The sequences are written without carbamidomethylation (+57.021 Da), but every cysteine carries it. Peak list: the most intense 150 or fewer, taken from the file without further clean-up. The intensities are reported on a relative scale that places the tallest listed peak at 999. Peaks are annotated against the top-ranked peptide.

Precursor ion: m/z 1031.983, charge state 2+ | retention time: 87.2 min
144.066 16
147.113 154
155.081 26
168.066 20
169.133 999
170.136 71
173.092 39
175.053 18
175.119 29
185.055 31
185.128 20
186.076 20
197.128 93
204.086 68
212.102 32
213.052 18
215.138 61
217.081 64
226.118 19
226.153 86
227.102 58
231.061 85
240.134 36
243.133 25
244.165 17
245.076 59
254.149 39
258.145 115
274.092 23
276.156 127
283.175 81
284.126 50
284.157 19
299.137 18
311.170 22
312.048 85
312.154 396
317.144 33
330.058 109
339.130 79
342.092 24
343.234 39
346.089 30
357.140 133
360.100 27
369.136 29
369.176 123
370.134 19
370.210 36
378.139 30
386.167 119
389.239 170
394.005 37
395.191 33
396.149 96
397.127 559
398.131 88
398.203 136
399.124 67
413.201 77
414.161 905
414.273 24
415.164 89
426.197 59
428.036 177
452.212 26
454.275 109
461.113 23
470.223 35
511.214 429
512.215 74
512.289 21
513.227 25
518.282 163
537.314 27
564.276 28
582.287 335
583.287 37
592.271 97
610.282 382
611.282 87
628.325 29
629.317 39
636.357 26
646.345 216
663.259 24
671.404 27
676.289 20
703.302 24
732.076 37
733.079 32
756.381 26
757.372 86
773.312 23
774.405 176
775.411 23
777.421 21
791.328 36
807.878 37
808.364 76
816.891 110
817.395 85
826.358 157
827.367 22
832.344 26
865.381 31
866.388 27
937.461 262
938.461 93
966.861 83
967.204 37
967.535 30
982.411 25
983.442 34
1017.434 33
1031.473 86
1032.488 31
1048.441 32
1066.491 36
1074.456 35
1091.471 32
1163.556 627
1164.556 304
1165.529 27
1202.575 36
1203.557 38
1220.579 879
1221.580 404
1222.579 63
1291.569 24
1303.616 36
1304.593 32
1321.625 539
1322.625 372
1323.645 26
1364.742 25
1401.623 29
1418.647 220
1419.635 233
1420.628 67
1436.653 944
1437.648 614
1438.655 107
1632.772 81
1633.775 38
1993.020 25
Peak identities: y1 +K 147.113, y2 +E 276.156, y3 +L 389.239, y4 +E 518.282, y5 +Q 646.345, y6 +Q 774.405, y7 +Y 937.461, y9 +PE 1163.556, y9++ 582.287, y10 +G 1220.579, y11 +T 1321.625, y12 +D 1436.653, y14 +PV 1632.772, y14++ 816.891, b3 +QTS 317.144, y2-H2O 258.145, y5-H2O 628.325, y5-NH3 629.317, y6-H2O 756.381, y6-NH3 757.372, y10-H2O 1202.575, y10-NH3 1203.557, y11-H2O 1303.616, y11-NH3 1304.593, y12-H2O 1418.647, y12-NH3 1419.635, y14-H2O++ 807.878, b2-H2O 212.102, b3-H2O 299.137, b4-NH3 357.140, b5-NH3 414.161, b6-NH3 511.214, b7-NH3 610.282, b9-NH3 826.358, GP internal 155.081, PV-CO internal 169.133, PV internal 197.128, EL-CO internal 215.138, DT internal 217.081, PE internal 227.102, EL internal 243.133, GPV internal 254.149, GPE internal 284.126, GGPV internal 311.170, PVD internal 312.154, GPVD internal 369.176, QQE internal 386.167, PVDT internal 413.201, PVDTG internal 470.223, PV-CO internal M+1 170.136, b5-NH3 M+1 415.164, b6-NH3 M+1 512.215, b7-NH3 M+1 611.282, y6 M+1 775.411, y14++ M+1 817.395, b9-NH3 M+1 827.367, y7 M+1 938.461, y9 M+1 1164.556, y10 M+1 1221.580, y10 M+2 1222.579, y11 M+1 1322.625, y12-NH3 M+1 1420.628, y12 M+1 1437.648, y12 M+2 1438.655, y14 M+1 1633.775
Sequences that fit:
1) QTSGGPVDTGPEYQQELEK: 99%
Monoisotopic mass: 2061.9491 Da; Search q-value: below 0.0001; Observed mass: 2061.951 Da; Order not fixed by the main ion series: Q1-S3, P6-V7, P11-E12

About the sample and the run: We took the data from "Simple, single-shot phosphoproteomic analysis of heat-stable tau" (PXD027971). The study covers Macaca mulatta and Rattus norvegicus. Protease used: trypsin. Note that the instrument was Q Exactive.